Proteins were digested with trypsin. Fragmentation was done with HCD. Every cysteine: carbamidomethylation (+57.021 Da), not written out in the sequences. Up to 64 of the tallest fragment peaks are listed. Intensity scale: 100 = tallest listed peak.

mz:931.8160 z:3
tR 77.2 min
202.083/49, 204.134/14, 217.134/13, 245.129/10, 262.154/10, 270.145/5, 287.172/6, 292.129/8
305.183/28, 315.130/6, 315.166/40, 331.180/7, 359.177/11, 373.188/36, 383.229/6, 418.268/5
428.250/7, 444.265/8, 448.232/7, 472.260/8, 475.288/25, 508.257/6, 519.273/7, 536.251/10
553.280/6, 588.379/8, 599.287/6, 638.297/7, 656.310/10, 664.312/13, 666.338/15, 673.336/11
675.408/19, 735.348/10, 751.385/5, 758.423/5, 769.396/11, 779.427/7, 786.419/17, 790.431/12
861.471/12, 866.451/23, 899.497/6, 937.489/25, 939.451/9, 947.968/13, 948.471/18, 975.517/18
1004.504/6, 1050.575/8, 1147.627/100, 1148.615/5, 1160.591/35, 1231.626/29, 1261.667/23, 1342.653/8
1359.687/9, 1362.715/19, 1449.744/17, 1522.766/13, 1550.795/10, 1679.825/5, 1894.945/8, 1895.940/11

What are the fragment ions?
* 202.08 = b2
* 204.13 = y2
* 217.13 = int PF-CO
* 245.13 = int PF
* 287.17 = a3
* 292.13 = int QY
* 305.18 = y3
* 315.17 = b3
* 359.18 = int IGMG
* 373.19 = int PFQ
* 418.27 = y4
* 428.25 = b4
* 475.29 = y5
* 536.25 = int PFQY
* 588.38 = y6
* 599.29 = b6-NH3
* 656.31 = b7-NH3
* 664.31 = int PFQYQ
* 673.34 = b7
* 675.41 = y7
* 735.35 = int PFQYQA
* 758.42 = a8
* 769.40 = b8-NH3
* 786.42 = b8
* 790.43 = y8
* 861.47 = y9
* 899.50 = b9
* 939.45 = y18-NH3^2+
* 947.97 = y18^2+
* 948.47 = y18^2+ isotope
* 975.52 = y10
* 1004.50 = y19^2+
* 1160.59 = y12
* 1231.63 = y13
* 1342.65 = y14-NH3
* 1359.69 = y14
* 1522.77 = y15
* 1894.95 = y18
* 1895.94 = y18 isotope

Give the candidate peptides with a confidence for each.
SNLIGMGIIPFQYQAGQNADSLGLTGK - 0.99

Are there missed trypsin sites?
No.

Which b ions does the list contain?
b2, b3, b4, b7, b8 and b9.

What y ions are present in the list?
y2, y3, y4, y5, y6, y7, y8, y9, y10, y12, y13, y14, y15, y18 and y19.

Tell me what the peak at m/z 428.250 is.
The peak at m/z 428.250 is the ion b4, which here means the first 4 residues (SNLI), charge 1+.